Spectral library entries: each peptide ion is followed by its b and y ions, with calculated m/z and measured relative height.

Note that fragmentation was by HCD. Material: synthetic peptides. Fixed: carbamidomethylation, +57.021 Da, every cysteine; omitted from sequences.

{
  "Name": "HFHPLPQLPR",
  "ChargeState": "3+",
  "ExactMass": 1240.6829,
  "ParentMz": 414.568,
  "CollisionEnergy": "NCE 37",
  "mz_array": [610.3671, 422.1935, 285.1346, 513.3143, 272.1717, 385.2558, 175.1190, 305.6872, 211.6004, 260.1268, 820.5040, 632.3303, 723.4512, 519.2463, 316.6688, 857.4417, 136.5895],
  "intensity_array": [100, 53, 44, 31, 24, 21, 15, 13, 8, 7, 3, 2, 2, 2, 1, 1, 1],
  "annotation": ["y5", "b3", "b2", "y4", "y2", "y3", "y1", "y5++", "b3++", "b4++", "y7", "b5", "y6", "b4", "b5++", "b7", "y2++"]
}

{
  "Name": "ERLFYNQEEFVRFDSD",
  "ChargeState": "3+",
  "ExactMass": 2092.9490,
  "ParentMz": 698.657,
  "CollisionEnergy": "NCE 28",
  "mz_array": [937.4470, 639.2733, 134.0448, 221.0768, 806.3994, 980.9630, 336.1038, 879.9335, 483.1722, 823.4097, 546.3035],
  "intensity_array": [100, 54, 48, 43, 39, 29, 19, 9, 7, 6, 5],
  "annotation": ["b14++", "y5", "y1", "y2", "b12++", "b15++", "y3", "b13++", "y4", "b6", "b4"]
}

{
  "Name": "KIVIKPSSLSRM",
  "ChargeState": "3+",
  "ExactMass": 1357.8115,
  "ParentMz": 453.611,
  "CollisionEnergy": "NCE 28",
  "mz_array": [559.3235, 615.8655, 777.3923, 453.2473, 389.1998, 509.7893, 242.1863, 680.3396, 593.3076, 506.2755, 905.4873, 1018.5714, 393.1915, 150.0583, 341.2547, 582.4337, 340.2469],
  "intensity_array": [100, 91, 69, 58, 19, 18, 15, 11, 10, 7, 7, 5, 4, 4, 4, 2, 2],
  "annotation": ["y10++", "y11++", "y7", "y8++", "y7++", "y9++", "b2", "y6", "y5", "y4", "y8", "y9", "y3", "y1", "b3", "b5", "b6++"]
}

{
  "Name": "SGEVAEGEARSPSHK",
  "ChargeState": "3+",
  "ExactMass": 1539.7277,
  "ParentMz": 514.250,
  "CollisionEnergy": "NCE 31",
  "mz_array": [584.7889, 634.3231, 274.1034, 549.2703, 145.0608, 484.7491, 698.8444, 727.3552, 147.1128, 373.1718, 391.7170, 968.4908, 284.1717, 782.4268, 1097.5334, 555.2885, 468.2565, 444.2089, 1168.5706, 456.2383, 711.3896, 371.2037, 911.4694, 1170.5386, 986.4537, 697.8184, 573.2515, 356.1985, 493.7305],
  "intensity_array": [100, 55, 39, 26, 21, 20, 14, 12, 5, 4, 4, 3, 3, 2, 2, 2, 1, 1, 1, 1, 1, 1, 1, 1, 1, 1, 1, 1, 1],
  "annotation": ["y11++", "y12++", "b3", "y10++", "b2", "y9++", "y13++", "y14++", "y1", "b4", "y7++", "y9", "y2", "y7", "y10", "y5", "y4", "b5", "y11", "y8++", "y6", "y3", "y8", "b12", "b10", "b14++", "b6", "y6++", "b10++"]
}

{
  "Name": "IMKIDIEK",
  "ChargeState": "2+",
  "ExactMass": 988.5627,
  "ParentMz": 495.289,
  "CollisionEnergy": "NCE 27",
  "mz_array": [745.4454, 438.7466, 876.4859, 617.3505, 373.2263, 373.2268, 245.1318, 147.1128, 504.2664, 389.2395, 601.3378, 276.1554, 843.4645, 486.3109, 714.4219, 422.2359],
  "intensity_array": [100, 42, 39, 38, 33, 33, 18, 14, 12, 12, 9, 5, 5, 5, 3, 1],
  "annotation": ["y6", "y7++", "y7", "y5", "y6++", "b3", "b2", "y1", "y4", "y3", "b5", "y2", "b7", "b4", "b6", "b7++"]
}

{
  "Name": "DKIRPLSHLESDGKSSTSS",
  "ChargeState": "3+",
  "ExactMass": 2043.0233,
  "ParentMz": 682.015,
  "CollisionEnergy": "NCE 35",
  "mz_array": [474.2747, 530.8167, 595.3380, 193.0819, 106.0499, 947.5421, 855.3690, 810.4832, 653.3101, 724.8782, 696.3675, 638.8541, 984.4116, 244.1292, 768.3370, 513.3143, 832.4418, 788.9257, 1097.4957, 357.2133, 723.4512, 294.1296, 405.7452, 257.1608],
  "intensity_array": [100, 52, 45, 29, 28, 25, 22, 22, 19, 18, 16, 16, 14, 14, 14, 13, 10, 8, 8, 6, 6, 3, 3, 2],
  "annotation": ["b8++", "b9++", "b10++", "y2", "y1", "b8", "y9", "b7", "y7", "b13++", "b12++", "b11++", "y10", "b2", "y8", "b4", "b15++", "b14++", "y11", "b3", "b6", "y3", "b7++", "b4++"]
}

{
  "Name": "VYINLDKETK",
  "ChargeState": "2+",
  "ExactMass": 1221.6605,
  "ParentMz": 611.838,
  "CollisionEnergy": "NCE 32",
  "mz_array": [263.1390, 847.4520, 960.5360, 562.3033, 480.7717, 248.1605, 733.4091, 505.2980, 620.3250, 1123.5994, 424.2296, 147.1128, 377.2031, 376.2231, 975.5146, 490.2660, 718.3770, 1076.5623, 846.4720],
  "intensity_array": [100, 88, 83, 38, 36, 29, 27, 27, 26, 13, 12, 11, 7, 7, 7, 5, 2, 2, 1],
  "annotation": ["b2", "y7", "y8", "y9++", "y8++", "y2", "y6", "y4", "y5", "y9", "y7++", "y1", "y3", "b3", "b8", "b4", "b6", "b9", "b7"]
}

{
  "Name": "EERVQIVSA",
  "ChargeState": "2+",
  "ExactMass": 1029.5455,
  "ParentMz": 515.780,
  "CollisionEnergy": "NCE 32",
  "mz_array": [755.4046, 177.0870, 854.4730, 642.3206, 321.6639, 378.2060, 276.1554, 514.2620, 941.5051, 415.1936, 471.2562, 772.4676, 427.7402, 259.0925],
  "intensity_array": [100, 75, 64, 55, 18, 7, 5, 4, 4, 3, 3, 2, 1, 1],
  "annotation": ["b6", "y2", "b7", "b5", "b5++", "b6++", "y3", "b4", "b8", "b3", "b8++", "y7", "b7++", "b2"]
}

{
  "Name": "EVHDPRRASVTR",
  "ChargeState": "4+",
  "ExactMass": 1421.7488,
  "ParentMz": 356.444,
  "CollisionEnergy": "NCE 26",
  "mz_array": [314.8579, 481.2041, 398.8865, 366.1772, 431.9093, 471.7832, 276.1666, 533.3042, 462.2671, 345.2063, 175.1190, 375.2350, 282.5070, 353.2002, 423.2568, 229.1183, 529.2967],
  "intensity_array": [100, 7, 3, 1, 1, 1, 1, 1, 1, 1, 1, 1, 1, 1, 1, 1, 1],
  "annotation": ["y8+++", "b4", "y10+++", "b3", "y11+++", "y8++", "y2", "y5", "y4", "y6++", "y1", "y3", "y7+++", "y9+++", "y7++", "b2", "y9++"]
}